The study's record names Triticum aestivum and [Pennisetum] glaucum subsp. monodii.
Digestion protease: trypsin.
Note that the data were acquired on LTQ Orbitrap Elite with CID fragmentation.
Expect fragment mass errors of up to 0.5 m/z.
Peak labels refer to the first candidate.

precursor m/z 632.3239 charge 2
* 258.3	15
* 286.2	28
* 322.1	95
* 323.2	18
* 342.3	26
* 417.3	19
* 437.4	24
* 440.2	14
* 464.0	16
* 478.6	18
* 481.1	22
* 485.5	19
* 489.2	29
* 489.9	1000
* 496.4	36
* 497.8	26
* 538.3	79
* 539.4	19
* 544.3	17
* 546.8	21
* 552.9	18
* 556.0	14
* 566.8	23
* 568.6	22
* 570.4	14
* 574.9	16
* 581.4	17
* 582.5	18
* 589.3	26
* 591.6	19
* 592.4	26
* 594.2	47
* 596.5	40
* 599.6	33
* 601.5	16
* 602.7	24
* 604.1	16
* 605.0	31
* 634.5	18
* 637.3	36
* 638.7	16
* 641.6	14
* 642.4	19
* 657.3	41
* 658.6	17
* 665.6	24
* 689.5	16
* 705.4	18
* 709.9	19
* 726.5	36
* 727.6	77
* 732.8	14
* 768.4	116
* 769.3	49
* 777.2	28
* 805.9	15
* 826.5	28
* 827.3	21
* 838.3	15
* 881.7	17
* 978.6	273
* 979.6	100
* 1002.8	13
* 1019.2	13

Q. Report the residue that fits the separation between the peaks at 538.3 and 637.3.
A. The spacing comes out at 99.0. That corresponds to valine (V), residue mass 99.1.

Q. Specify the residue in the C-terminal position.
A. It is arginine (R).

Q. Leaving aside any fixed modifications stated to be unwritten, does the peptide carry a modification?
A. No modifications to list.

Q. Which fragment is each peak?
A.
| m/z | ion |
|---|---|
| 322.1 | y2 |
| 538.3 | y4 |
| 637.3 | y5 |
| 768.4 | y6 |
| 978.6 | y8 |
| 489.9 | y8^2+ |
| 286.2 | b3 |
| 496.4 | b5 |
| 726.5 | b7 |
| 539.4 | y4 M+1 |
| 769.3 | y6 M+1 |
| 979.6 | y8 M+1 |

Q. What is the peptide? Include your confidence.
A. DGLPLMVTDFR 99%

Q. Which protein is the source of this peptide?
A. UDP-glucuronate decarboxylase (CFC21_012035, A0A9R1IWG8, Triticum aestivum), residues 417 to 427 (not unique: other genes encoding it, 3).

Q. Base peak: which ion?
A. What appears at m/z 489.9 is y8^2+, namely the last 8 residues (PLMVTDFR), charge 2+.

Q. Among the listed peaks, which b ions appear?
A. b3, b5 and b7.